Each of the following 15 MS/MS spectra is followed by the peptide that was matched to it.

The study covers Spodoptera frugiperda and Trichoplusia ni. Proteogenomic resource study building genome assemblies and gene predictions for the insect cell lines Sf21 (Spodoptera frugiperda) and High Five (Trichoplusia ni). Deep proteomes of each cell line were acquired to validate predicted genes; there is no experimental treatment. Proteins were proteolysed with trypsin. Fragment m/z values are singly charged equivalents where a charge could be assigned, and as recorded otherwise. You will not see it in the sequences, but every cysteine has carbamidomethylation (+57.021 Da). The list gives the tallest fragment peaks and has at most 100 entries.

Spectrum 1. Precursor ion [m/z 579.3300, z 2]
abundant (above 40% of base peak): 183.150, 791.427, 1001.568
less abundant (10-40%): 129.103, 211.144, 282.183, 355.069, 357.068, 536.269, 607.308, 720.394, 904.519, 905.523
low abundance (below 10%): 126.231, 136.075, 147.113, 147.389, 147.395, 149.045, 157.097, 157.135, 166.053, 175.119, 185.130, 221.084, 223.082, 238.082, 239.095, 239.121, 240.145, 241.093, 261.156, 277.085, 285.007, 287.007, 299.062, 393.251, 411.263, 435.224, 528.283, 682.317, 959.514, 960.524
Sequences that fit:
  GVPIALATSSNK (high)
Mods: none; Backbone bonds with an ion: 9 of 11; Neutral mass: 1156.645 Da; Stretches of unproven order: G1-V2
Peak identities: 791.427 -> y8, 1001.568 -> y10, 183.150 -> int PI-CO, 720.394 -> y7, 211.144 -> int PI, 607.308 -> y6, 282.183 -> int PIA, 129.103 -> a2, 536.269 -> y5, 905.523 -> y9 M+1, 904.519 -> y9, 157.097 -> b2, 435.224 -> y4, 261.156 -> y2, 147.113 -> y1, 185.130 -> int IA, 157.135 -> int IA-CO

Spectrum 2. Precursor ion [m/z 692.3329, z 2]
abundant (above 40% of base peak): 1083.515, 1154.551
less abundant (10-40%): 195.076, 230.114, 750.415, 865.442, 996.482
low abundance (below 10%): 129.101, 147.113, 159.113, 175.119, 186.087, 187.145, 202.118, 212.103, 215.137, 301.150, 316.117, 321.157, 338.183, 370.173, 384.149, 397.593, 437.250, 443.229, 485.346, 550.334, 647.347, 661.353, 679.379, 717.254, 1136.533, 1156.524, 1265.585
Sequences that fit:
  TQASMDAEIVYR (high)
Mods: none; Backbone bonds with an ion: 10 of 11; Neutral mass: 1382.651 Da; Stretches of unproven order: T1-Q2
Peak identities: 1154.551 -> y10, 1083.515 -> y9, 230.114 -> b2, 750.415 -> y6, 865.442 -> y7, 996.482 -> y8, 301.150 -> b3, 175.119 -> y1, 437.250 -> y3, 550.334 -> y4, 1136.533 -> y10-H2O, 1265.585 -> y11-NH3, 679.379 -> y5, 338.183 -> y2, 370.173 -> b4-H2O, 202.118 -> a2, 212.103 -> b2-H2O, 321.157 -> y2-NH3

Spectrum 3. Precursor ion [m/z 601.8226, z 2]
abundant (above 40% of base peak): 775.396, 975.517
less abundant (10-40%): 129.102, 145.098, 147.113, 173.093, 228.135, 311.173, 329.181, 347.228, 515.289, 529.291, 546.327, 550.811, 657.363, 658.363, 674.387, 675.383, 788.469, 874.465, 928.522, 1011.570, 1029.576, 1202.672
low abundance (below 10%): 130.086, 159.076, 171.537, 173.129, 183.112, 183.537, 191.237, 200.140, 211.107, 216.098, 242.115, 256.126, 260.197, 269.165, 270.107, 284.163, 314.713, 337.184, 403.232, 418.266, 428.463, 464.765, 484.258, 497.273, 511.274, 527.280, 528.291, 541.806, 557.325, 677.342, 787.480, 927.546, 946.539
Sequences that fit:
  INTVGDSINAAK (fairly high)
Mods: none; Backbone bonds with an ion: 5 of 11; Neutral mass: 1201.631 Da; Stretches of unproven order: I1-N2, G5-I8, N9-A11
Peak identities: 775.396 -> y8, 975.517 -> y10, 228.135 -> b2, 147.113 -> y1, 874.465 -> y9, 329.181 -> b3, 129.102 -> y1-H2O, 311.173 -> b3-H2O, 211.107 -> b2-NH3, 130.086 -> y1-NH3, 403.232 -> y4, 200.140 -> a2

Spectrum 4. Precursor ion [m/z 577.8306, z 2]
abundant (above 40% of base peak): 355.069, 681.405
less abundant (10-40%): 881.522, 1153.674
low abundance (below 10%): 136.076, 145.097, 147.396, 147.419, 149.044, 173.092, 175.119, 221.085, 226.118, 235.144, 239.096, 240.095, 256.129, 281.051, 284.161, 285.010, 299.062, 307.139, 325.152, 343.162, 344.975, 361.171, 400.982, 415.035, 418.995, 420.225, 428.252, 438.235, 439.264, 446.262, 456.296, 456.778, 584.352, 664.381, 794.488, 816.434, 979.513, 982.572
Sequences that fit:
  ATTSLPQPIAR (high)
Mods: none; Backbone bonds with an ion: 7 of 10; Neutral mass: 1153.647 Da; Stretches of unproven order: A1-T2, P8-A10
Peak identities: 681.405 -> y6, 881.522 -> y8, 982.572 -> y9, 456.296 -> y4, 343.162 -> b4-H2O, 794.488 -> y7, 284.161 -> y5-NH3^2, 173.092 -> b2, 256.129 -> b3-H2O, 226.118 -> int PQ, 145.097 -> a2, 175.119 -> y1, 361.171 -> b4, 584.352 -> y5, 664.381 -> y6-NH3, 439.264 -> y4-NH3

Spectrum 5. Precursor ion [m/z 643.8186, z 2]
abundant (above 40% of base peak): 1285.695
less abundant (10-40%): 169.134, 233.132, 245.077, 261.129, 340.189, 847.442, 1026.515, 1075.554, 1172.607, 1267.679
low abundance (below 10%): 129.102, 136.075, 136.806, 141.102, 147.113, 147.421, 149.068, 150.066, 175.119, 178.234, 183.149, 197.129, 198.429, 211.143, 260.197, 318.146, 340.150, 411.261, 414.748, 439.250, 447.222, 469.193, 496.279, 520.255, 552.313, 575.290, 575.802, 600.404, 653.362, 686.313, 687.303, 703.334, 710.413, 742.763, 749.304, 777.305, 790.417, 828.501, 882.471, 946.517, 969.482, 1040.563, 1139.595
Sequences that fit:
  M[Oxidation]LGSGDSSYIIK (high)
Mods: oxidation on M1; Backbone bonds with an ion: 7 of 11; Neutral mass: 1285.623 Da; Stretches of unproven order: G5-D6, S7-I10
Peak identities: 233.132 -> a2, 1026.515 -> y10, 261.129 -> b2, 147.113 -> y1, 197.129 -> b2-CH4SO, 969.482 -> y9, 260.197 -> y2, 882.471 -> y8, 710.413 -> y6, 1139.595 -> y11, 129.102 -> y1-H2O, 318.146 -> b3, 136.075 -> immonium Y

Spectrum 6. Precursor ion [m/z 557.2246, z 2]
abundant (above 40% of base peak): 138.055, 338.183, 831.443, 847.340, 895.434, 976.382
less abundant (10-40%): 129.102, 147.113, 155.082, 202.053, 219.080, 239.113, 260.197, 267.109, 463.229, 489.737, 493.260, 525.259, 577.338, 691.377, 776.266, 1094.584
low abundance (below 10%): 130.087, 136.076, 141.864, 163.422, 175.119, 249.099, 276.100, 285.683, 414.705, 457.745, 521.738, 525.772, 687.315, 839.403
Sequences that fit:
  HECSFDYR (high)
Mods: only the fixed ones; Backbone bonds with an ion: 5 of 7; Neutral mass: 1112.435 Da; Stretches of unproven order: S4-D6
Peak identities: 338.183 -> y2, 976.382 -> y7, 847.340 -> y6, 776.266 -> b6, 267.109 -> b2, 239.113 -> a2, 136.076 -> immonium Y, 175.119 -> y1, 687.315 -> y5, 249.099 -> b2-H2O

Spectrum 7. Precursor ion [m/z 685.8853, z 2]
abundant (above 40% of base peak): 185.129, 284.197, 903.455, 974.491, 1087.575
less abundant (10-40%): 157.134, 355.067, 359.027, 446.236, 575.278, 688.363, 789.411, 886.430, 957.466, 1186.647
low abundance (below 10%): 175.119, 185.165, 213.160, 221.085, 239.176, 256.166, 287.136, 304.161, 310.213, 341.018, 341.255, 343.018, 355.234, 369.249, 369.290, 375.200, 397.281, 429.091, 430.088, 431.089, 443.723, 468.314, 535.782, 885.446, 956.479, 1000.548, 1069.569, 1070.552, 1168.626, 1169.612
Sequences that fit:
  ALVLANTLEAAER (high)
Mods: none; Backbone bonds with an ion: 11 of 12; Neutral mass: 1369.756 Da; Stretches of unproven order: A1-L2
Peak identities: 974.491 -> y9, 1087.575 -> y10, 903.455 -> y8, 185.129 -> b2, 284.197 -> b3, 1186.647 -> y11, 789.411 -> y7, 157.134 -> a2, 688.363 -> y6, 957.466 -> y9-NH3, 575.278 -> y5, 446.236 -> y4, 886.430 -> y8-NH3, 1070.552 -> y10-NH3, 185.165 -> int LV-CO, 213.160 -> int LV, 175.119 -> y1, 956.479 -> y9-H2O, 397.281 -> b4, 885.446 -> y8-H2O, 375.200 -> y3, 1169.612 -> y11-NH3, 1069.569 -> y10-H2O, 468.314 -> b5, 304.161 -> y2, 287.136 -> y2-NH3, 535.782 -> y10-NH3^2, 1168.626 -> y11-H2O

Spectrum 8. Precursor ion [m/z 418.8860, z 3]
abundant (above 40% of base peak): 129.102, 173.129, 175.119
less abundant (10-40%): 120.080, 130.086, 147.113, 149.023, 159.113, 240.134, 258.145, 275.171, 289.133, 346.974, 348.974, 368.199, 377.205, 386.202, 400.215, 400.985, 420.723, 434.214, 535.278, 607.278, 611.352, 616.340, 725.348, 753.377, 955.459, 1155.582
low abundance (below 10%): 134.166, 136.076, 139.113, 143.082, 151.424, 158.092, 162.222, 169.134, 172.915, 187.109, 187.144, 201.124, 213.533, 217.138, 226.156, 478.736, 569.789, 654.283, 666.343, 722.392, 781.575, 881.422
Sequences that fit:
  VSLDSHNVQQK (high)
Mods: none; Backbone bonds with an ion: 8 of 10; Neutral mass: 1253.636 Da; Stretches of unproven order: N7-Q9
Peak identities: 129.102 -> y1-H2O, 130.086 -> y1-NH3, 955.459 -> y8, 420.723 -> y7^2, 616.340 -> y5, 159.113 -> a2, 1155.582 -> y10, 147.113 -> y1, 377.205 -> y6^2, 386.202 -> y3-NH3, 275.171 -> y2, 258.145 -> y2-NH3, 187.109 -> b2, 569.789 -> y10-NH3^2

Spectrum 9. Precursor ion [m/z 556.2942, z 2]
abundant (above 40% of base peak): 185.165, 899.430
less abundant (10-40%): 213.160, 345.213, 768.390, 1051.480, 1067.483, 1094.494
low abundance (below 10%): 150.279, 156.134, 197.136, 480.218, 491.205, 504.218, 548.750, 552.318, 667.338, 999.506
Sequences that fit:
  IVMTDYNKK (high)
Mods: none; Backbone bonds with an ion: 4 of 8; Neutral mass: 1110.574 Da; Stretches of unproven order: I1-V2, Y6-K9
Peak identities: 899.430 -> y7, 185.165 -> a2, 213.160 -> b2, 768.390 -> y6, 667.338 -> y5, 552.318 -> y4

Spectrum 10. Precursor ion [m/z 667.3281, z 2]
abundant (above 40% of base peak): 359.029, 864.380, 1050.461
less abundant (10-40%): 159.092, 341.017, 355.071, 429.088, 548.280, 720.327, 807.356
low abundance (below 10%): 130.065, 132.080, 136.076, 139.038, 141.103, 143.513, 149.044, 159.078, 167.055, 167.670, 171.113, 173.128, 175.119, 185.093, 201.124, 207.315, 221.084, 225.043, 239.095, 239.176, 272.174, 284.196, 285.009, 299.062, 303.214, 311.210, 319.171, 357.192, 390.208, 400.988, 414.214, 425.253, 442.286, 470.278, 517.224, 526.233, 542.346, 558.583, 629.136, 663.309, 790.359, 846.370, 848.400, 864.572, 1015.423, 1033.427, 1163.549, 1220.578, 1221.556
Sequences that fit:
  LGLWGSGDGTAGSR (high)
Mods: none; Backbone bonds with an ion: 11 of 13; Neutral mass: 1332.642 Da; Stretches of unproven order: G9-T10, G12-S13
Peak identities: 864.380 -> y10, 1050.461 -> y11, 159.092 -> immonium W, 807.356 -> y9, 548.280 -> y6, 720.327 -> y8, 1220.578 -> y13, 171.113 -> b2, 284.196 -> b3, 846.370 -> y10-H2O, 470.278 -> b4, 357.192 -> int GLW, 663.309 -> y7, 517.224 -> y11-NH3^2, 175.119 -> y1, 390.208 -> y4, 1033.427 -> y11-NH3, 319.171 -> y3, 159.078 -> int GT, 1163.549 -> y12, 414.214 -> int GLWG

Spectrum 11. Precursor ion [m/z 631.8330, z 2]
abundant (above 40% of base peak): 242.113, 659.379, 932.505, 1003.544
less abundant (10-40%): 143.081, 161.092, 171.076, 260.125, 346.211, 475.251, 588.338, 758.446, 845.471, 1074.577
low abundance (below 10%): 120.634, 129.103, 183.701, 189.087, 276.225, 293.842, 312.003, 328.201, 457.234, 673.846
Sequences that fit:
  STAASSVALEQAK (high)
Mods: none; Backbone bonds with an ion: 9 of 12; Neutral mass: 1261.651 Da; Stretches of unproven order: S1-T2, Q11-K13
Peak identities: 932.505 -> y9, 659.379 -> y6, 242.113 -> b3-H2O, 1003.544 -> y10, 845.471 -> y8, 171.076 -> b2-H2O, 260.125 -> b3, 1074.577 -> y11, 161.092 -> a2, 475.251 -> y4, 758.446 -> y7, 588.338 -> y5, 346.211 -> y3, 143.081 -> int AA, 189.087 -> b2, 328.201 -> y3-H2O, 457.234 -> y4-H2O, 129.103 -> y1-H2O

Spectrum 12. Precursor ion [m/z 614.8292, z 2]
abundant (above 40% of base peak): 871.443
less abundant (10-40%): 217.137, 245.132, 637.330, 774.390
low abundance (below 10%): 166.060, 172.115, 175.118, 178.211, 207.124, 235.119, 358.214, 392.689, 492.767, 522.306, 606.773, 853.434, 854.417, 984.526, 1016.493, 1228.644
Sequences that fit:
  MLIPHDAYIR (high)
Mods: none; Backbone bonds with an ion: 6 of 9; Neutral mass: 1227.644 Da; Stretches of unproven order: M1-L2, A7-I9
Peak identities: 871.443 -> y7, 774.390 -> y6, 245.132 -> b2, 217.137 -> a2, 637.330 -> y5, 522.306 -> y4, 984.526 -> y8, 235.119 -> int PH, 1228.644 -> prec, 853.434 -> y7-H2O, 175.118 -> y1, 854.417 -> y7-NH3, 492.767 -> y8^2, 207.124 -> int PH-CO, 358.214 -> b3

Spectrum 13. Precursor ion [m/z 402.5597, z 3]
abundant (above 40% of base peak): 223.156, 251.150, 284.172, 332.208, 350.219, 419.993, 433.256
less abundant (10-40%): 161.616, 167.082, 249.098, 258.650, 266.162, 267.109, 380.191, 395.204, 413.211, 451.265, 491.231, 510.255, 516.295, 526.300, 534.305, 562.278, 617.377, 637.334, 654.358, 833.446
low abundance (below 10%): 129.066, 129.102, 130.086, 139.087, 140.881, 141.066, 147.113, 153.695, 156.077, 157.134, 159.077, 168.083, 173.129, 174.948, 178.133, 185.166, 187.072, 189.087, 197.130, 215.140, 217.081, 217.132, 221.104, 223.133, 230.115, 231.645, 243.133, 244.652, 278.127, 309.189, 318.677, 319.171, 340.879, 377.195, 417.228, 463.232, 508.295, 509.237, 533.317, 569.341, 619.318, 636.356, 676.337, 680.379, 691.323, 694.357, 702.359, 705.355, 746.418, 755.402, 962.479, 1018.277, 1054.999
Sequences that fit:
  HIVTTQIEHK (high)
Mods: none; Backbone bonds with an ion: 8 of 9; Neutral mass: 1204.657 Da; Stretches of unproven order: H1-I2
Peak identities: 251.150 -> b2, 223.156 -> a2, 433.256 -> b4-H2O, 332.208 -> b3-H2O, 284.172 -> y2, 350.219 -> b3, 526.300 -> y4, 637.334 -> y5-NH3, 395.204 -> y3-H2O, 266.162 -> y2-H2O, 267.109 -> int EH, 413.211 -> y3, 451.265 -> b4, 249.098 -> int EH-H2O, 654.358 -> y5, 380.191 -> int IEH, 534.305 -> b5-H2O, 147.113 -> y1, 129.102 -> y1-H2O, 680.379 -> b6, 217.132 -> b4-H2O^2, 130.086 -> y1-NH3, 755.402 -> y6, 215.140 -> int IE-CO, 319.171 -> y5-NH3^2, 636.356 -> y5-H2O, 230.115 -> int TQ, 508.295 -> y4-H2O, 318.677 -> y5-H2O^2, 243.133 -> int IE

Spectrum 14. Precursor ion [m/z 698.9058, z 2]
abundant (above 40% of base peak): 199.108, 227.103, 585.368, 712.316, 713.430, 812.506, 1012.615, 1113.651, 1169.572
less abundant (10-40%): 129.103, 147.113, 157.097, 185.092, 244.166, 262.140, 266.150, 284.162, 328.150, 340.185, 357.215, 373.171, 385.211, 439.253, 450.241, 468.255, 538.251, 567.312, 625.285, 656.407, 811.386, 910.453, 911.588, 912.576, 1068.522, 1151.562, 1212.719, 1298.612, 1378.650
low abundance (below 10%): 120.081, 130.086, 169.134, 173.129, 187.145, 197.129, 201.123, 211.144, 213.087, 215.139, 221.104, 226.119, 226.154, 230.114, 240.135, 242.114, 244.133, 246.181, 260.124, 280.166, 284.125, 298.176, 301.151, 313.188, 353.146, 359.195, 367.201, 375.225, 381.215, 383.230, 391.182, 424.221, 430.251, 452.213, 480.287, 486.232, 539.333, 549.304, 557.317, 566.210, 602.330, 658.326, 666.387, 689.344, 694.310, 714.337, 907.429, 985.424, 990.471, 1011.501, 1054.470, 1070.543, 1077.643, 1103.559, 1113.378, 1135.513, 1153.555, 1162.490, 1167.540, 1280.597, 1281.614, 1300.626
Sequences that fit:
  SPVTTVVGAPLEVK (high)
Mods: none; Backbone bonds with an ion: 9 of 13; Neutral mass: 1395.797 Da; Stretches of unproven order: S1-P2, T5-V7, P10-L11
Peak identities: 1113.651 -> y11, 713.430 -> y7, 585.368 -> y5, 1012.615 -> y10, 185.092 -> b2, 567.312 -> b6-H2O, 284.162 -> b3, 157.097 -> a2, 1212.719 -> y12, 147.113 -> y1, 656.407 -> y6, 385.211 -> b4, 266.150 -> b3-H2O, 357.215 -> y7^2, 129.103 -> y1-H2O, 367.201 -> b4-H2O, 280.166 -> int PVT-H2O, 666.387 -> b7-H2O, 298.176 -> int PVT, 246.181 -> y2, 130.086 -> y1-NH3, 375.225 -> y3, 226.119 -> int GAP

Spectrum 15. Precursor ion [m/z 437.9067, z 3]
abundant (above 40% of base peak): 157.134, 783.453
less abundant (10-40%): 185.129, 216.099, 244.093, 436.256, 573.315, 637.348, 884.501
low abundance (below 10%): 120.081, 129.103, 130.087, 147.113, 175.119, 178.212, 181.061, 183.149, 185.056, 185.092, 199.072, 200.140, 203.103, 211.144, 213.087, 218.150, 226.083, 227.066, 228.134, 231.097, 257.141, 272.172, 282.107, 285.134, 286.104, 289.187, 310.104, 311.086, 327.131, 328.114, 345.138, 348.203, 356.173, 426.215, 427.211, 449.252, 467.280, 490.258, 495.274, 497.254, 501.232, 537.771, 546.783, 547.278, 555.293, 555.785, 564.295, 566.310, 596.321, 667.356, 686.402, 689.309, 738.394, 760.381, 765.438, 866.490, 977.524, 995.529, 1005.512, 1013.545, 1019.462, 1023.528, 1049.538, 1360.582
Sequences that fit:
  AINETPLHFAAK (high)
Mods: none; Backbone bonds with an ion: 10 of 11; Neutral mass: 1310.698 Da; Stretches of unproven order: A1-I2
Peak identities: 783.453 -> y7, 157.134 -> a2, 884.501 -> y8, 573.315 -> y5, 244.093 -> int NE, 436.256 -> y4, 216.099 -> int NE-CO, 185.129 -> b2, 637.348 -> int PLHFAA, 686.402 -> y6, 566.310 -> int PLHFA, 129.103 -> y1-H2O, 348.203 -> int PLH, 1023.528 -> b9, 226.083 -> int NE-H2O, 866.490 -> y8-H2O, 147.113 -> y1, 289.187 -> y3, 218.150 -> y2, 345.138 -> int NET, 495.274 -> int PLHF, 427.211 -> int HFAA, 995.529 -> y9-H2O, 130.087 -> y1-NH3, 285.134 -> int HF, 183.149 -> int PL-CO, 555.293 -> y10-H2O^2, 449.252 -> int TPLH, 564.295 -> y10^2, 555.785 -> y10-NH3^2, 120.081 -> immonium F, 203.103 -> int ET-CO, 356.173 -> int HFA, 228.134 -> int IN, 327.131 -> int NET-H2O, 213.087 -> int ET-H2O, 257.141 -> int HF-CO, 211.144 -> int PL, 1013.545 -> y9, 1005.512 -> b9-H2O, 200.140 -> y2-H2O, 231.097 -> int ET